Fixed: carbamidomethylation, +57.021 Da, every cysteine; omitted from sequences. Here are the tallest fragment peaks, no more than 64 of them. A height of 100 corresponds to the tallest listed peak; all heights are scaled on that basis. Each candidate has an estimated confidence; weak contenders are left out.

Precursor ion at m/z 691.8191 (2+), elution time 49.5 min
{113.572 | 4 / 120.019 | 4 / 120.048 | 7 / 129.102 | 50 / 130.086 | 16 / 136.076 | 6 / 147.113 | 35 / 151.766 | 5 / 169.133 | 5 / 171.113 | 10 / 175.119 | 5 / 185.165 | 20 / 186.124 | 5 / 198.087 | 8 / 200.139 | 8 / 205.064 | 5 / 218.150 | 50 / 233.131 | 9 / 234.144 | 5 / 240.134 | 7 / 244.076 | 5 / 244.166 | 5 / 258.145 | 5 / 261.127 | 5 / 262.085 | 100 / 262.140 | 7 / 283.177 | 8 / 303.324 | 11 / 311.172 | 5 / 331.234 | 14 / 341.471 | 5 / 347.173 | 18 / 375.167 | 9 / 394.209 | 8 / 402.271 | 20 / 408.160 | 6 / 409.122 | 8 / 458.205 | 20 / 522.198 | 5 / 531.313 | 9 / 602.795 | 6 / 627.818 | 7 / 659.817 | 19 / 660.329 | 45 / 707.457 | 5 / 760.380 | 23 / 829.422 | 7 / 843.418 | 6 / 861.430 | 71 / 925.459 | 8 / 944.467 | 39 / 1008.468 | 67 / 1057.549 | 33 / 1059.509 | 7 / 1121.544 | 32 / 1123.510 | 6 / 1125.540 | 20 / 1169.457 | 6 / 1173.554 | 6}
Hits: {"GGM[+15.9949]IM[+15.9949]TNDEAIAK": "99%"}
PTMs: oxidation on M3 and oxidation on M5; Elemental formula: C55H95N15O22S2; Calculated mass: 1381.6218 Da; Measured neutral mass: 1381.624 Da
Labelled peaks:
129.102  y1-H2O
130.086  y1-NH3
147.113  y1
198.087  b3-CH4SO
200.139  y2-H2O
205.064  int(GM[+15.9949])
218.150  y2
233.131  int(M[+15.9949]I-CO)
244.076  b3-H2O
261.127  int(M[+15.9949]I)
262.085  b3
311.172  b4-CH4SO
331.234  y3
347.173  a4
375.167  b4
402.271  y4
408.160  int(M[+15.9949]IM[+15.9949])
458.205  b5-CH4SO
531.313  y5
659.817  p-CH4SO²⁺
760.380  y7
843.418  y8-H2O
861.430  y8
944.467  y9-CH4SO
1008.468  y9
1057.549  y10-CH4SO
1121.544  y10

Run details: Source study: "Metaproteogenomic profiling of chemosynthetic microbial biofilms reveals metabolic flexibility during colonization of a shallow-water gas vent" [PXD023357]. Sample details: organism: microbial mat metagenome (Epsilon- and Gammaproteobacteria); material: filamentous microbial biofilm; setting: shallow-water marine gas vent, about 3 m depth; extract: total protein, Laemmli buffer and urea, in-gel trypsin digest; method: label-free nanoLC-MS/MS, C18, Q Exactive HF, data-dependent acquisition. Proteins were subjected to digestion with trypsin.